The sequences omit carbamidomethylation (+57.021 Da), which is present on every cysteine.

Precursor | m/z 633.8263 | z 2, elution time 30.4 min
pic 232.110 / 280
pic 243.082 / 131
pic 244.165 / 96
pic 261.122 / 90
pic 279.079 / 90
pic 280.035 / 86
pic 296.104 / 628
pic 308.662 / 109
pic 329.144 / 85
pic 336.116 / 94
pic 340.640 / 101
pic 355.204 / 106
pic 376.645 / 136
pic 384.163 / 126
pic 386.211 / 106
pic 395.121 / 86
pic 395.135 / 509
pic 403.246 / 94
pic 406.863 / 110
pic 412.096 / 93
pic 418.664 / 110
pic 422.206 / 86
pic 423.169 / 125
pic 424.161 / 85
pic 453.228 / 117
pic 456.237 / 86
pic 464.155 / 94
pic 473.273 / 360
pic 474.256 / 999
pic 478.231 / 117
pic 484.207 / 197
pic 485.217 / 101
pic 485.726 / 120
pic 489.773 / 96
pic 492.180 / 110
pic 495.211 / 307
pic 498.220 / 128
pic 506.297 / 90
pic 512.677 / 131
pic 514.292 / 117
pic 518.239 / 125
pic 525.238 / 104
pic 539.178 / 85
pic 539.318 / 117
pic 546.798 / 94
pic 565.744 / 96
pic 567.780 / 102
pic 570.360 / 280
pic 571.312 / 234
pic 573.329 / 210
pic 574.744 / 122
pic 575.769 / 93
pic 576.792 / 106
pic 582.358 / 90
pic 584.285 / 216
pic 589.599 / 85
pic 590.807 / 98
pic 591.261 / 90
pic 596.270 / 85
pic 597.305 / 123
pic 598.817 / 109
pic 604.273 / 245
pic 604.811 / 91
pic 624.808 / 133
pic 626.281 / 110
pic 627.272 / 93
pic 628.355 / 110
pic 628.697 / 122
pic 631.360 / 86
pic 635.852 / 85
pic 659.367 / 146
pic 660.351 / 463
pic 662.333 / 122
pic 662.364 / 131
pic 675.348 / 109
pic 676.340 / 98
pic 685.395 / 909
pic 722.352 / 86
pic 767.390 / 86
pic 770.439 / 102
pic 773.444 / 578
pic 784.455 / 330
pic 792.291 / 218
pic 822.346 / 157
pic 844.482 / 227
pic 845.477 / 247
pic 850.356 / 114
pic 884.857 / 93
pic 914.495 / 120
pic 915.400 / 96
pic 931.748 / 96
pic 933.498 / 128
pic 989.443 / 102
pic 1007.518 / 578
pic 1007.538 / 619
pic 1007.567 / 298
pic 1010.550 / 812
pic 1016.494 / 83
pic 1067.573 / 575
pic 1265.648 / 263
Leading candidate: VCYALSVPTQ[Deamidated]K
P(correct): 0.95
Also possible: nothing close
Mods: deamidation on Q10
Precursor mass error: +4.3 ppm
Matched intensity: 25%
Backbone bonds with an ion: 7 of 10
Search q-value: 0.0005
Source protein: Uncharacterized protein (BruAb1_0078, Q57FT8)
Location: 46-56
Observed mass: 1265.638 Da
Residues the ladder does not order: P8-K11
Annotation:
ion	m/z
y4	474.26
y9	1007.54
y7	773.44
internal CYA	395.14
y6	660.35
a2	232.11
y8	844.48
y10^2	584.29
y5	573.33
p-18^2	624.81
b3	423.17
y10-17^2	575.77
y4-18	456.24

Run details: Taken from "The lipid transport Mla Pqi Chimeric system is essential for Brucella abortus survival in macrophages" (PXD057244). This one is from Brucella abortus. Conditions of this sample: material: cell lysate; extract: Strep-tag affinity pull-down of MpcA (MagStrep XT beads). Proteins were proteolysed with trypsin. Instrument: timsTOF Pro.